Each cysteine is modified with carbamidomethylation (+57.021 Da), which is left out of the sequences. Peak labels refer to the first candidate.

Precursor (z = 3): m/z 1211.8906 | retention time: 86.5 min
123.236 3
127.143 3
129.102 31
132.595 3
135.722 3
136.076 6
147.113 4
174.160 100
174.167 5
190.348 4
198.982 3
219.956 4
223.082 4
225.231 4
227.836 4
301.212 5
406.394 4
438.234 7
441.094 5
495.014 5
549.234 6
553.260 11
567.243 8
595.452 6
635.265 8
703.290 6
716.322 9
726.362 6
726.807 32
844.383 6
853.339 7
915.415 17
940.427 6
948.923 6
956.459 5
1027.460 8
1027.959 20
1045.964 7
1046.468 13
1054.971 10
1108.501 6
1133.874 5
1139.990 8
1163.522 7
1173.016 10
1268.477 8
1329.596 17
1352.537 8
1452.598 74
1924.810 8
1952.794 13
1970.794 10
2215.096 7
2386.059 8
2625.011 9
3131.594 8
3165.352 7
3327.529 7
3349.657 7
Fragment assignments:
147.11	y1
438.23	y4
553.26	y5
716.32	y6
844.38	y7
915.42	y8
1329.60	y12
129.10	y1-18
948.92	b17-17^2
136.08	imm Y
Plausible peptides:
* DALNQALSEELDRDEDVFLMGEEVAQYN(deam)GAYK - toss-up, 60%
Precursor neutral mass: 3632.650 Da

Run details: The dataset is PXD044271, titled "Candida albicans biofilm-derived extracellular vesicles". The material is from Candida albicans. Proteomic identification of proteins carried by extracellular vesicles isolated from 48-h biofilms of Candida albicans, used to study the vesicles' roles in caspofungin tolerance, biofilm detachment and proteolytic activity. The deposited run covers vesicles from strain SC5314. Experimental condition: strain: SC5314; material: biofilm-derived extracellular vesicles; medium: RPMI 1640 with HEPES; time: 48 h biofilm growth. Protease: trypsin. MS instrument: Q Exactive HF.